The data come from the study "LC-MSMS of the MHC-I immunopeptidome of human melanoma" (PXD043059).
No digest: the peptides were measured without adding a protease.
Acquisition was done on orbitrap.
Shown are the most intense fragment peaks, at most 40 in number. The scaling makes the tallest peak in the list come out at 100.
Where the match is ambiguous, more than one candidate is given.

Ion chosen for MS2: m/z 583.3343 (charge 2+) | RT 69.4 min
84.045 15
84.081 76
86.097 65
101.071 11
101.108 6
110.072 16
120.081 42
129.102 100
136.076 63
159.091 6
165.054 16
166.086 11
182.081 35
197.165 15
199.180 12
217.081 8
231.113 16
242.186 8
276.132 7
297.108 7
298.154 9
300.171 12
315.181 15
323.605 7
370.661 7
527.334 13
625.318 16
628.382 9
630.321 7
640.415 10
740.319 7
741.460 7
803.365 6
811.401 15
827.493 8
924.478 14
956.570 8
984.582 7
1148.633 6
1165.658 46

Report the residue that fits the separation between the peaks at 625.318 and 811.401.
The gap amounts to 186.083; the matching residue is tryptophan (W) at residue mass 186.079.

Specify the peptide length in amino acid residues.
Length: 9 residues.

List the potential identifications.
KLIWKVTDY
Confidence in the match: near certain, 99%

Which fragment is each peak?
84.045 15 ?
84.081 76 immonium K-NH3
86.097 65 immonium L/I
101.071 11 ?
101.108 6 a1
110.072 16 ?
120.081 42 ?
129.102 100 ?
136.076 63 immonium Y
159.091 6 immonium W
165.054 16 ?
166.086 11 ?
182.081 35 y1
197.165 15 ?
199.180 12 ?
217.081 8 ?
231.113 16 ?
242.186 8 b2
276.132 7 ?
297.108 7 y2
298.154 9 ?
300.171 12 ?
315.181 15 ?
323.605 7 ?
370.661 7 ?
527.334 13 int(IWKV)
625.318 16 y5
628.382 9 ?
630.321 7 ?
640.415 10 ?
740.319 7 ?
741.460 7 ?
803.365 6 ?
811.401 15 y6
827.493 8 ?
924.478 14 y7
956.570 8 ?
984.582 7 b8
1148.633 6 ?
1165.658 46 precursor